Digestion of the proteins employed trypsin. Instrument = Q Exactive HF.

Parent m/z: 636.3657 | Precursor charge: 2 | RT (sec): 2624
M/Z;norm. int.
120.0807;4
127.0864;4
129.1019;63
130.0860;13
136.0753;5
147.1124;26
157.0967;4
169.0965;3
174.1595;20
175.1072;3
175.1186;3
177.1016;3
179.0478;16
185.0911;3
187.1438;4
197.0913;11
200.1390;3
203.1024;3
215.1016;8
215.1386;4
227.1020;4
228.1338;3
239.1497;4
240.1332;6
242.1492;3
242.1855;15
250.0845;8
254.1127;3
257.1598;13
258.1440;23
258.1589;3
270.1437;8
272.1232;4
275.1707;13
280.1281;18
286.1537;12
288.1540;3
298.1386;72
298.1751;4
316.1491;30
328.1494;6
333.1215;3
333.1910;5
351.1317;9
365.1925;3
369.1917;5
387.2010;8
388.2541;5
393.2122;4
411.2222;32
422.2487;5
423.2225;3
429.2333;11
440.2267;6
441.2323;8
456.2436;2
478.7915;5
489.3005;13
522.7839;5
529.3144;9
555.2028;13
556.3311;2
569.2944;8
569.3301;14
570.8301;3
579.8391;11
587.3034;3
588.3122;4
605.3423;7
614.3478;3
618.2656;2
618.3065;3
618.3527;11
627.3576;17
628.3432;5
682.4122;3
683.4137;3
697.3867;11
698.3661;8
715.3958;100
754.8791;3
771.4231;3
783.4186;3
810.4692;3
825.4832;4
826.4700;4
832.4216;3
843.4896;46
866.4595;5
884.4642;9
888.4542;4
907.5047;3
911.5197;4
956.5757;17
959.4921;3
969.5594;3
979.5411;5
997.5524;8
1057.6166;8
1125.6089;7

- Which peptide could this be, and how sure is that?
  (ac)-ATTLKPETLQK
Confidence: firm, 99%

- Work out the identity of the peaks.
  129.1019: y1-H2O+; 130.0860: y1-NH3+; 147.1124: y1+; 175.1072: TT-CO internal; 185.0911: TT-H2O internal; 187.1438: TL-CO internal; 197.0913: b2-H2O+; 203.1024: TT internal; 215.1016: b2+; 215.1386: TL internal; 227.1020: PE internal; 242.1492: LQ internal; 242.1855: LK internal; 257.1598: y2-H2O+; 258.1440: y2-NH3+; 275.1707: y2+; 288.1540: a3+; 298.1386: b3-H2O+; 316.1491: b3+; 328.1494: PET internal; 388.2541: y3+; 411.2222: b4-H2O+; 422.2487: y7++; 429.2333: b4+; 441.2323: PETL internal; 456.2436: KPET internal; 478.7915: y8++; 489.3005: y4+; 529.3144: y9++; 569.2944: PETLQ internal; 570.8301: y10-H2O++; 579.8391: y10++; 627.3576: p-H2O++; 697.3867: y6-H2O+; 698.3661: y6-NH3+; 715.3958: y6+; 783.4186: b7+; 825.4832: y7-H2O+; 826.4700: y7-NH3+; 843.4896: y7+; 866.4595: b8-H2O+; 884.4642: b8+; 956.5757: y8+; 969.5594: a9+; 979.5411: b9-H2O+; 997.5524: b9+; 1057.6166: y9+; 1125.6089: b10+

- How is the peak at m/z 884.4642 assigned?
  That's b8+ at m/z 884.4642, in other words the first 8 residues (ATTLKPET), charge 1+.

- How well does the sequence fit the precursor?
  Error in ppm: +2.8 (calculated m/z 636.3639).

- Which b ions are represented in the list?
  b2, b3, b4, b7, b8, b9 and b10.

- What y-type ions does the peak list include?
  y1, y2, y3, y4, y6, y7, y8, y9 and y10.